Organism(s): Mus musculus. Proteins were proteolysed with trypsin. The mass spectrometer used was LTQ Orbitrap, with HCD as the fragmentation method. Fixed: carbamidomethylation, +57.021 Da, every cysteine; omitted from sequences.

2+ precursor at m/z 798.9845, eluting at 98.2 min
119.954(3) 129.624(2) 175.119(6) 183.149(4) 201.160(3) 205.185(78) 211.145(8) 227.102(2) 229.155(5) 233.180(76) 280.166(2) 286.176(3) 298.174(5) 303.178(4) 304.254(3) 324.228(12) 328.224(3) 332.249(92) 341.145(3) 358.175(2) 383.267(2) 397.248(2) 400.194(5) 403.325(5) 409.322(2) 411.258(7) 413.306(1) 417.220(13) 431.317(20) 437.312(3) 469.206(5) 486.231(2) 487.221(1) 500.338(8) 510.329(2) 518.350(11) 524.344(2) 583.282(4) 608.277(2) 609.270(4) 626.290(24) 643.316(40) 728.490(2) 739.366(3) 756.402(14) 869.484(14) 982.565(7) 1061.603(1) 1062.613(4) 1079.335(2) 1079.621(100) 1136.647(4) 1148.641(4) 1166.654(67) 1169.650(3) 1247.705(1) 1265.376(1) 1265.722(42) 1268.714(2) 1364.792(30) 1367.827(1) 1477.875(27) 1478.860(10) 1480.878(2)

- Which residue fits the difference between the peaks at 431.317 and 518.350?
  The gap amounts to 87.033; the matching residue is serine (S) at residue mass 87.032.

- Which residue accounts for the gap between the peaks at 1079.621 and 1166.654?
  The interval measures 87.033 and matches serine (S), residue mass 87.032.

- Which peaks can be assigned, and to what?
  175.119 (y1); 303.178 (y2); 417.220 (y3); 643.316 (y5); 756.402 (y6); 869.484 (y7); 982.565 (y8); 1079.621 (y9); 1166.654 (y10); 1265.722 (y11); 1364.792 (y12); 1477.875 (y13); 233.180 (b2); 332.249 (b3); 431.317 (b4); 518.350 (b5); 728.490 (b7); 400.194 (y3-NH3); 626.290 (y5-NH3); 1061.603 (y9-H2O); 1148.641 (y10-H2O); 1247.705 (y11-H2O); 413.306 (b4-H2O); 500.338 (b5-H2O); 205.185 (a2); 304.254 (a3); 403.325 (a4); 183.149 (internal PI-CO); 211.145 (internal PI); 227.102 (internal PE); 286.176 (internal VVS); 324.228 (internal PIL); 341.145 (internal PEN); 397.248 (internal VSPI); 411.258 (internal SPIL); 437.312 (internal PILI); 469.206 (internal PENQ)

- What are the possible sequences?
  {"[+32.0564]-SIVVSPILIPENQR": "90%"}

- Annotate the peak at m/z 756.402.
  Ion: y6. m/z: 756.402. Corresponds to the last 6 residues (IPENQR), charge 1+.

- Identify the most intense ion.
  At m/z 1079.621: y9, corresponding to the last 9 residues (PILIPENQR), charge 1+.